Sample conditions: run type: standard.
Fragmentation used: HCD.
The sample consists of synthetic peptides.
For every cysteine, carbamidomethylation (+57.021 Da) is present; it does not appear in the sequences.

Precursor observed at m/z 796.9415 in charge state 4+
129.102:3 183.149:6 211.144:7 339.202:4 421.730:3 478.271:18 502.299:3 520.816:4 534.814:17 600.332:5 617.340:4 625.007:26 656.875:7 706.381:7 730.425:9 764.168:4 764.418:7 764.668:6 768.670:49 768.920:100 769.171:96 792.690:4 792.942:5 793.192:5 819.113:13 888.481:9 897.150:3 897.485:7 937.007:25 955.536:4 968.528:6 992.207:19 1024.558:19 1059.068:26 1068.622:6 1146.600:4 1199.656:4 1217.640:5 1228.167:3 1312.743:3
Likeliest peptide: IPATLPHPGALPFPPYVAKASSDELLNLQK
Estimated confidence: 0.90
PTMs: none
Chemical formula: C149H234N36O41
Calculated mass: 3183.7332 Da
Mass error: +1.2 ppm
Share of listed intensity explained: 94%
Bond coverage: 12 of 29
Assignments:
129.102 → y1-H2O+
183.149 → a2+
211.144 → b2+
339.202 → internal PGAL
478.271 → b10++
502.299 → y4+
534.814 → b11++
617.340 → internal PATLPH
625.007 → y17+++
656.875 → b13++
706.381 → y19+++
730.425 → b7+
768.670 → y29++++
768.920 → y29++++ isotope
769.171 → y29++++ 2nd isotope
792.690 → prec-NH3++++
792.942 → prec-NH3++++ isotope
793.192 → prec-NH3++++ 2nd isotope
819.113 → y23+++
888.481 → y16++
897.150 → y25+++
897.485 → y25+++ isotope
937.007 → y17++
955.536 → b10+
968.528 → y27+++
992.207 → y28+++
1024.558 → y29+++
1059.068 → y19++
1068.622 → b11+
1146.600 → y10+
1217.640 → y11+
1228.167 → y23++
1312.743 → b13+